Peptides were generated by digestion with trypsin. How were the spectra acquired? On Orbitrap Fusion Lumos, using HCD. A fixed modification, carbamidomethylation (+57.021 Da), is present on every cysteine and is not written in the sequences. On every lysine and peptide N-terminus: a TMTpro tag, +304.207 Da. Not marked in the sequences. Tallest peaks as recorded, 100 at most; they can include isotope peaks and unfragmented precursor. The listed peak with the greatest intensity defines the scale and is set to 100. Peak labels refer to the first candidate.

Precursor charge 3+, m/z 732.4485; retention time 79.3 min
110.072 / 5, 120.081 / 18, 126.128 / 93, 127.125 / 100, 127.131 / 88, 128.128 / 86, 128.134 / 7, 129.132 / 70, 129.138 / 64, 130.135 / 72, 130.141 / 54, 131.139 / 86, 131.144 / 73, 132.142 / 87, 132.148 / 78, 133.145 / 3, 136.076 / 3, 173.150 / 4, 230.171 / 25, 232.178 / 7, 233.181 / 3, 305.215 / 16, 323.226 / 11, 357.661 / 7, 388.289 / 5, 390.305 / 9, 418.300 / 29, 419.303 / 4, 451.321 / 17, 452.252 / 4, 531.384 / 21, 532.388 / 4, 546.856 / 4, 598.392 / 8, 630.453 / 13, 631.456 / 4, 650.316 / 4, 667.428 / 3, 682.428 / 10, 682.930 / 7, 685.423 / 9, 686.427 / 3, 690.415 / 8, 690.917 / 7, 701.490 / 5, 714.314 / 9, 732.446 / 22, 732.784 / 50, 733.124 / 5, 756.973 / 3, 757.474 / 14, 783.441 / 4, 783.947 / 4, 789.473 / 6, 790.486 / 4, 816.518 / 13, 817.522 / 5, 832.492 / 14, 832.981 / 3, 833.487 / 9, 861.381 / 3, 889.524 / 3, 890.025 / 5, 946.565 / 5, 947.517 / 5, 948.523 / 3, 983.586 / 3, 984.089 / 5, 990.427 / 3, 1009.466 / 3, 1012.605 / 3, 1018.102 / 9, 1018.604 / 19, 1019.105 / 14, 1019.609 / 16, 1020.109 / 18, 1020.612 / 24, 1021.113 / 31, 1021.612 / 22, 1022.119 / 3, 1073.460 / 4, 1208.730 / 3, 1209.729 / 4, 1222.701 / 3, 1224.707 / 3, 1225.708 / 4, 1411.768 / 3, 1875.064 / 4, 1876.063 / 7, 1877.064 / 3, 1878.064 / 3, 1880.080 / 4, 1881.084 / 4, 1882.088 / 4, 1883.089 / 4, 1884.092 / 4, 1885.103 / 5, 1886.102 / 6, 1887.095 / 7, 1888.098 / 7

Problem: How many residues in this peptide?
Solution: The peptide is 11 residues long.

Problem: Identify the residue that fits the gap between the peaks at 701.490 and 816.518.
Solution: Spacing 115.028 -> aspartate (D), residue mass 115.027.

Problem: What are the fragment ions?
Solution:
451.321,y1
598.392,y2
685.423,y3
832.492,y4
947.517,y5
690.415,y6²⁺
783.441,y8²⁺
832.981,y9²⁺
889.524,y10²⁺
418.300,b1
531.384,b2
630.453,b3
701.490,b4
816.518,b5
682.428,b7²⁺
390.305,a1
732.446,p³⁺
120.081,imm F
305.215,intact tag
126.128,reporter
127.125,reporter
127.131,reporter
128.128,reporter
128.134,reporter
129.132,reporter
129.138,reporter
130.135,reporter
130.141,reporter
131.139,reporter
131.144,reporter
132.142,reporter
132.148,reporter
133.145,reporter
419.303,b1 iso1
532.388,b2 iso1
631.456,b3 iso1
682.930,b7²⁺ iso1
686.427,y3 iso1
690.917,y6²⁺ iso1
732.784,p³⁺ iso1
733.124,p³⁺ iso2
783.947,y8²⁺ iso1
817.522,b5 iso1
890.025,y10²⁺ iso1
948.523,y5 iso1

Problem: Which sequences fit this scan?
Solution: LLVADKDFSFK
Estimated confidence: 99%